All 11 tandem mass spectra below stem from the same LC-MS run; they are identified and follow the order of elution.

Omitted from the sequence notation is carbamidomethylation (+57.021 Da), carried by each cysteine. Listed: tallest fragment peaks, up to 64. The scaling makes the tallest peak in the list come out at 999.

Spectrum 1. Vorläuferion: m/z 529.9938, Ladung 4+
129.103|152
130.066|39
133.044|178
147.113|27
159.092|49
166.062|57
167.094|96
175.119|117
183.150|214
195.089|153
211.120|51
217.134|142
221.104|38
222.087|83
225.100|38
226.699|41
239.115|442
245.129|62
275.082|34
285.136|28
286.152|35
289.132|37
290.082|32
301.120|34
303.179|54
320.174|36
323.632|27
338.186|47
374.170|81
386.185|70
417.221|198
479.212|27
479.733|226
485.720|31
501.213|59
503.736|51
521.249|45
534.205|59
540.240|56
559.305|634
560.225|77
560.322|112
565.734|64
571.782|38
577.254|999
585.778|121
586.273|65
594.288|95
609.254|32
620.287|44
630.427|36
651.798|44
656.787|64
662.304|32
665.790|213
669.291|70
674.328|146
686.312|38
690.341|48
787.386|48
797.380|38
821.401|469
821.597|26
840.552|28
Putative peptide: LSHSDEKPFECPICNQR
Posterior probability: 99%
Other candidates: none close
Marked peaks: 577.254: y4; 665.790: b11++; 417.221: y3; 133.044: Imm-C(cam); 585.778: b10++; 175.119: y1; 374.170: int(PFE); 560.225: y4-NH3; 669.291: b6; 656.787: b11-H2O++; 534.205: int(PFEC); 540.240: b5; 303.179: y2; 787.386: y6; 690.341: y5; 338.186: b3; 521.249: b9++; 651.798: y10-H2O++; 797.380: b7; 289.132: y4++; 320.174: b3-H2O; 286.152: y2-NH3

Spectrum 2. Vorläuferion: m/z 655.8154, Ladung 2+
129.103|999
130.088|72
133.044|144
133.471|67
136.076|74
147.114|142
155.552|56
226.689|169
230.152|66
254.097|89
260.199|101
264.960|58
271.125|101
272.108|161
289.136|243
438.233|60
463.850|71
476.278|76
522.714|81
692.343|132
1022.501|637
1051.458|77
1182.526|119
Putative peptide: KCPNGMFSEIK
Posterior probability: 99%
Other candidates: none close
Marked peaks: 129.103: y1-H2O; 1022.501: y9; 289.136: b2; 272.108: b2-NH3; 133.044: Imm-C(cam); 147.114: y1; 1182.526: y10; 260.199: y2; 271.125: b2-H2O; 1051.458: b9; 476.278: y4; 130.088: y1-NH3

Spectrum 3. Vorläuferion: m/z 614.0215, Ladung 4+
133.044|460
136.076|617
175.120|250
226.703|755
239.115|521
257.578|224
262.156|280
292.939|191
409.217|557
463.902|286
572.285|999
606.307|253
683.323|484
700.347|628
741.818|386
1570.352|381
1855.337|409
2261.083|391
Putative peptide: THSGEKPYQCEYCLQYFSR
Posterior probability: 90%
Other candidates: none close
Marked peaks: 572.285: y4; 700.347: y5; 136.076: Imm-Y; 409.217: y3; 239.115: b2; 683.323: y5-NH3; 133.044: Imm-C(cam); 262.156: y2; 175.120: y1

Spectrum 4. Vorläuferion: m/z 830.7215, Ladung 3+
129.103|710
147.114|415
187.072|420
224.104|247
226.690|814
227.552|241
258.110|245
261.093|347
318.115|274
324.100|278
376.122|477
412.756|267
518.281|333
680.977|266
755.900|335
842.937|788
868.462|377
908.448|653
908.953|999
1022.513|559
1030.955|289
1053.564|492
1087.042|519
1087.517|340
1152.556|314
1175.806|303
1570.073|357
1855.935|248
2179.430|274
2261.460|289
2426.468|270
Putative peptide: ADMEDLMSSKDDVGKNVHELEK
Posterior probability: 90%
Other candidates: none close
Marked peaks: 908.953: y16++ isotope; 842.937: y15++; 129.103: y1-H2O; 908.448: y16++; 1022.513: y18++; 1087.042: y19++; 1053.564: y9; 376.122: int(DME); 187.072: b2; 147.114: y1; 868.462: y7; 261.093: int(ME); 755.900: y13++; 518.281: y4; 1152.556: y20++; 318.115: b3

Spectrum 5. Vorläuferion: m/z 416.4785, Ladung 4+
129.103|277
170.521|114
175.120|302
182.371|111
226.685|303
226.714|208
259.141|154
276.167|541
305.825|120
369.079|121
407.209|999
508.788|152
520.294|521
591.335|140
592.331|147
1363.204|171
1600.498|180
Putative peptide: MEKLDKDIVALMTR
Posterior probability: 90%
Other candidates: none close
Marked peaks: 407.209: y3; 276.167: y2; 520.294: y4; 175.120: y1; 259.141: y2-NH3; 591.335: y5

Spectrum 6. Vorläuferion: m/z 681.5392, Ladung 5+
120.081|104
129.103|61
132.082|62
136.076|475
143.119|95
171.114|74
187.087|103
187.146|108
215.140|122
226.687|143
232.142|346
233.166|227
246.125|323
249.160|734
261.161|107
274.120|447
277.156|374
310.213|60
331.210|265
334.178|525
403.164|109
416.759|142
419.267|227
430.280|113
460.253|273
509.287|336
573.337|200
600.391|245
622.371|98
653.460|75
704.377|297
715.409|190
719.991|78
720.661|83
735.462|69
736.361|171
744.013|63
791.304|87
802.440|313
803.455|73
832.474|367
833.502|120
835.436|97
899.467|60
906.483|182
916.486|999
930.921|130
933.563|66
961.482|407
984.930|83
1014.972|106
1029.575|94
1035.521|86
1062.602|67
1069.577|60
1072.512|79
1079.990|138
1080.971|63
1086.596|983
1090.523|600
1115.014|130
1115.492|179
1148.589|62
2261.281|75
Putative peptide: LFEDLKEDDKTHEMEPAEAIETPLLPHQK
Posterior probability: 90%
Other candidates: none close
Marked peaks: 509.287: y4; 233.166: a2; 736.361: b12++; 416.759: y7++; 1115.014: b19++; 930.921: b15++; 261.161: b2; 1014.972: b17++; 120.081: Imm-F; 622.371: y5; 1035.521: y18++; 719.991: b18+++; 735.462: y6; 1062.602: y9; 933.563: y8; 129.103: y1-H2O
Probable second peptide in the scan: SWEEQMIEVGR (2+), giving 232.142: y2; 274.120: b2; 331.210: y3; 403.164: b3; 460.253: y4; 573.337: y5; 704.377: y6; 791.304: b6; 961.482: y8; 1090.523: y9

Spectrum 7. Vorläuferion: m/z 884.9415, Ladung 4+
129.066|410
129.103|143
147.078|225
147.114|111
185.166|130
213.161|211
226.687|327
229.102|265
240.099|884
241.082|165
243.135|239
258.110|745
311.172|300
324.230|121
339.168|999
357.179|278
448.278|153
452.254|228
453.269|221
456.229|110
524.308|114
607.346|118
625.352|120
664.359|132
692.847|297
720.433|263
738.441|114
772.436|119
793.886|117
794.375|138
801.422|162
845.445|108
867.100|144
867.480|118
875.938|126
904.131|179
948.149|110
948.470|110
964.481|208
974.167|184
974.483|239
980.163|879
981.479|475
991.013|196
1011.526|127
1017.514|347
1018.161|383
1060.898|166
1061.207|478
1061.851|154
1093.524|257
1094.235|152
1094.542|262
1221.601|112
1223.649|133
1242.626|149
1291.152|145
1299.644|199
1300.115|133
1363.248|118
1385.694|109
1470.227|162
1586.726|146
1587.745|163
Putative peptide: EQVLEPMLNGTDKTPALISDYKEYHTDTTVK
Posterior probability: 90%
Other candidates: none close
Marked peaks: 339.168: b3-H2O; 240.099: b2-H2O; 980.163: y26+++; 258.110: b2; 692.847: y11++; 357.179: b3; 229.102: int(PM); 1094.542: b10-NH3; 1093.524: y9; 243.135: int(LE); 452.254: b4-H2O; 213.161: int(VL); 964.481: y8; 991.013: y17++; 904.131: y24+++; 241.082: b2-NH3; 801.422: y7; 448.278: y4; 1586.726: y13; 129.103: y1-H2O; 664.359: y6; 185.166: int(VL-CO); 793.886: y13++; 1221.601: y10; 147.114: y1; 456.229: int(PMLN)

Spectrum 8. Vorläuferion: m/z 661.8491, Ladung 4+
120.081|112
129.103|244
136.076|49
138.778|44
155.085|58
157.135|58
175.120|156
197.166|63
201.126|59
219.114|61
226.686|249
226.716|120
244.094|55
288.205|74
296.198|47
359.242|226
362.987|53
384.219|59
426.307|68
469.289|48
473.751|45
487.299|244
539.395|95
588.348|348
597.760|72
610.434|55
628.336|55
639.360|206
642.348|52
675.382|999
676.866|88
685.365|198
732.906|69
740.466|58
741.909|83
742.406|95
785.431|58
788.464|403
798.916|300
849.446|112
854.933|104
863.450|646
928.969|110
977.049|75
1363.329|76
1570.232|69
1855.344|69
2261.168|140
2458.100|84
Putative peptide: KLAILAEQYDHSINEMLSTQALR
Posterior probability: 99%
Other candidates: none close
Marked peaks: 675.382: y6; 863.450: b15++; 788.464: y7; 588.348: y5; 798.916: b14++; 487.299: y4; 359.242: y3; 685.365: b12++; 175.120: y1; 928.969: b16++; 854.933: b15-NH3++; 539.395: b5; 742.406: b13++ isotope; 741.909: b13++; 288.205: y2; 732.906: b13-H2O++; 426.307: b4; 201.126: int(SI); 244.094: int(NE); 610.434: b6; 136.076: Imm-Y; 469.289: y4-H2O; 296.198: b3-NH3

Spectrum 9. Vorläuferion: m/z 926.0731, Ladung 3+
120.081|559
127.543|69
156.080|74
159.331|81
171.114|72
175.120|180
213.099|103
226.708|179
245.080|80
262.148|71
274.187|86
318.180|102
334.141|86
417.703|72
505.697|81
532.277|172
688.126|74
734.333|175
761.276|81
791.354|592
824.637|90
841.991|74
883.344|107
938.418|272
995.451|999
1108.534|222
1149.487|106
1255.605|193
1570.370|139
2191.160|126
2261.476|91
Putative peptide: AVFGESGGGGGSGEDEQFLGFGSDEEVR
Posterior probability: 90%
Other candidates: none close
Marked peaks: 995.451: y9; 791.354: y7; 120.081: Imm-F; 938.418: y8; 1108.534: y10; 1255.605: y11; 175.120: y1; 734.333: y6; 532.277: y4; 1149.487: b14; 318.180: b3; 274.187: y2; 334.141: int(FGE); 245.080: int(ED); 171.114: b2

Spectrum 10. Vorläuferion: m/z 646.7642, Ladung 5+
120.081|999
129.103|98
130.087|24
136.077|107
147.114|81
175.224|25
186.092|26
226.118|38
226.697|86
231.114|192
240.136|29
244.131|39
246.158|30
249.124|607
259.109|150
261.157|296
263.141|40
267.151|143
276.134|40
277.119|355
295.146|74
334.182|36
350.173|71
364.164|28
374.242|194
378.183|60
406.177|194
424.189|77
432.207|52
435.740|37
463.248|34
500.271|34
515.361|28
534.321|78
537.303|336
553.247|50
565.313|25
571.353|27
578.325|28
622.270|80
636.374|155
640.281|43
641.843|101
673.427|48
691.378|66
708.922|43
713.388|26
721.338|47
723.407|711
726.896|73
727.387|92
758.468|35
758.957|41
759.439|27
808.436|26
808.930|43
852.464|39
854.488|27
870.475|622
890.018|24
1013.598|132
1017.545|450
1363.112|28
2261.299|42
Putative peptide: FFHPKPVPGFQVAYVVFQKPSGVSAALALK
Posterior probability: 90%
Other candidates: none close
Marked peaks: 120.081: Imm-F; 267.151: a2; 1013.598: y11; 136.077: Imm-Y; 641.843: b11++; 129.103: y1-H2O; 147.114: y1; 295.146: b2; 726.896: b13++; 691.378: b12++; 432.207: b3; 673.427: y7; 708.922: y14++; 244.131: int(SGV); 226.118: int(SGV-H2O); 515.361: y5; 571.353: y12++; 808.436: b14++; 130.087: y1-NH3
Probable second peptide in the scan: EFFFSVYINK (2+), giving 261.157: y2; 277.119: b2; 374.242: y3; 424.189: b3; 537.303: y4; 636.374: y5; 723.407: y6; 870.475: y7; 1017.545: y8

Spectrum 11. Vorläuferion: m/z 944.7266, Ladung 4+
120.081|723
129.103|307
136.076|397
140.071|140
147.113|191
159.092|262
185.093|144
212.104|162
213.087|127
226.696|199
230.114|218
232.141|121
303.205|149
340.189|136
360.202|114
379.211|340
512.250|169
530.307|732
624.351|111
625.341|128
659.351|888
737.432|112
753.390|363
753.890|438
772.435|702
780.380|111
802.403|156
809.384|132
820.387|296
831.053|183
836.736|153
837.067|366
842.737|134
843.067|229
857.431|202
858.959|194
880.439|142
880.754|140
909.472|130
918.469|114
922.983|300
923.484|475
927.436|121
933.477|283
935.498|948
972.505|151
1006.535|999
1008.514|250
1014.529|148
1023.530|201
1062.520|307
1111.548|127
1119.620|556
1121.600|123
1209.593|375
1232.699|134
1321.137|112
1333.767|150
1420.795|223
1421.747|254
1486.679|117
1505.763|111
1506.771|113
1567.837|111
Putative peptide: QTWLLLHMYDSDKVPDEHFSTLLAYLEGLQGR
Posterior probability: 90%
Other candidates: none close
Marked peaks: 1006.535: y9; 935.498: y8; 659.351: y6; 530.307: y5; 120.081: Imm-F; 772.435: y7; 1119.620: y10; 136.076: Imm-Y; 159.092: Imm-W; 1420.795: y13; 230.114: b2; 857.431: b14-NH3++; 512.250: b4-NH3; 212.104: b2-H2O; 1333.767: y12; 1014.529: y18-H2O++; 1232.699: y11; 625.341: b5-NH3; 213.087: b2-NH3; 232.141: y2; 1486.679: b12-NH3; 918.469: y24+++; 360.202: y3; 737.432: b6-H2O; 624.351: b5-H2O; 1567.837: y14

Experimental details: Sample organism: Homo sapiens. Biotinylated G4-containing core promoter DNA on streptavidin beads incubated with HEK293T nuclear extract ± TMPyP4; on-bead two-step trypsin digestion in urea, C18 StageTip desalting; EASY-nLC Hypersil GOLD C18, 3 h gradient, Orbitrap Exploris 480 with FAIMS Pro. Digested with trypsin. Setup: Orbitrap Exploris 480, HCD.